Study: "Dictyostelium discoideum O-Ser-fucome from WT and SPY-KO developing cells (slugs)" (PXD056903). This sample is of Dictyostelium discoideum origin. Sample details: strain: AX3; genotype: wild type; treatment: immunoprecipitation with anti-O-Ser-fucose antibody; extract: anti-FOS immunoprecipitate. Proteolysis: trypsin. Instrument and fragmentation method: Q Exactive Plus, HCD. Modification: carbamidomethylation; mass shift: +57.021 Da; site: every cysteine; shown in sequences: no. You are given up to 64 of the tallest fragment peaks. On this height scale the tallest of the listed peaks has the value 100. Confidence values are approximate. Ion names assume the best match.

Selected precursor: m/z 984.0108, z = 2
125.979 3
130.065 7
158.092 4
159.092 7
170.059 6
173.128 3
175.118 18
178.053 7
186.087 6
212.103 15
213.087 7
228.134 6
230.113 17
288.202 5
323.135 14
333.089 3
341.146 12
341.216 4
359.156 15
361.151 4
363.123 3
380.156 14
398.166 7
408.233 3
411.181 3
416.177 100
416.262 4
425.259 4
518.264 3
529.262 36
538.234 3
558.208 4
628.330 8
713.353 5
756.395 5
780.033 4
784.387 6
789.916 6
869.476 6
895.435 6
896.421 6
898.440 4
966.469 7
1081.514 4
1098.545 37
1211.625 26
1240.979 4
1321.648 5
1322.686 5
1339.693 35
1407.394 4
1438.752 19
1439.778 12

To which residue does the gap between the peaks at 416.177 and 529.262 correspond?
For a gap of 113.085, the match is leucine or isoleucine (L/I), with residue mass 113.084.

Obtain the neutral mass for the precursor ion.
1966.007 Da = 2 × (m/z − 1.00728).

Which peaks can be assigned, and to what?
158.09 y1-NH3, 175.12 y1, 186.09 int QG, 212.10 int TQ-H2O, 213.09 b2-H2O, 228.13 int VQ, 230.11 int TQ, 288.20 y2, 341.15 b3-H2O, 341.22 int LVQ, 359.16 b3, 398.17 b4-H2O, 408.23 y3-NH3, 411.18 int CHL, 416.18 b4, 425.26 y3, 529.26 b5, 628.33 b6, 713.35 y5, 756.40 b7, 784.39 y6, 869.48 b8, 898.44 y7, 1081.51 y9-NH3, 1098.55 y9, 1211.63 y10, 1322.69 y11-NH3, 1339.69 y11, 1438.75 y12

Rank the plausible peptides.
[Acetyl]-STQGLVQLISNAQCHLR
Match probability: 0.99

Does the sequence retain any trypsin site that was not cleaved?
The peptide contains none.

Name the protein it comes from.
Discoidin-1 subunit B/C (dscC-1, P02887), residues 2 to 18.

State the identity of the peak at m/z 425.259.
Ion y3 is the peak at m/z 425.259: the last 3 residues (HLR), charge 1+.

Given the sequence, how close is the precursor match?
Error in ppm: +0.8 (calculated m/z 984.0100).